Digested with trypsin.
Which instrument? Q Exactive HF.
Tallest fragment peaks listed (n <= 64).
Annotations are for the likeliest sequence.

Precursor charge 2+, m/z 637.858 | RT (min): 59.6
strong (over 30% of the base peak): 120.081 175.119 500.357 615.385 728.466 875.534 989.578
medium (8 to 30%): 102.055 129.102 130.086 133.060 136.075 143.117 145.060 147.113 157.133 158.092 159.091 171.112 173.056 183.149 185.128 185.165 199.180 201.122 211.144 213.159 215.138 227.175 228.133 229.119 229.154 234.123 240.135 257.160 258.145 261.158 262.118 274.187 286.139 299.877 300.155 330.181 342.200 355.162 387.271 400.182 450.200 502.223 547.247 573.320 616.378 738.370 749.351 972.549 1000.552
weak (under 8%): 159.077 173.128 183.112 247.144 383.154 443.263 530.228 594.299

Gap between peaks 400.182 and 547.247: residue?
The spacing of 147.065 matches phenylalanine (F), whose residue mass is 147.068.

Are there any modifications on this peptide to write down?
No, there is none to report.

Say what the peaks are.
* 175.119 = y1
* 274.187 = y2
* 387.271 = y3
* 500.357 = y4
* 615.385 = y5
* 728.466 = y6
* 875.534 = y7
* 989.578 = y8
* 173.056 = b2
* 286.139 = b3
* 400.182 = b4
* 547.247 = b5
* 158.092 = y1-NH3
* 257.160 = y2-NH3
* 972.549 = y8-NH3
* 383.154 = b4-NH3
* 530.228 = b5-NH3
* 145.060 = a2
* 258.145 = a3
* 143.117 = GL-CO internal
* 171.112 = GL internal
* 185.165 = IV-CO internal
* 199.180 = LI-CO internal
* 201.122 = LD-CO internal
* 213.159 = IV internal
* 227.175 = LI internal
* 228.133 = LN internal
* 229.119 = LD internal
* 234.123 = NF-CO internal
* 261.158 = FL internal
* 262.118 = NF internal
* 342.200 = LDL internal
* 120.081 = imm(F)

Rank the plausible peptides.
DGLNFLDLIVR, very strong

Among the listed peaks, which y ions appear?
y1, y2, y3, y4, y5, y6, y7 and y8.

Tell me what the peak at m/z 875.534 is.
m/z 875.534 represents y7, namely the last 7 residues (FLDLIVR), charge 1+.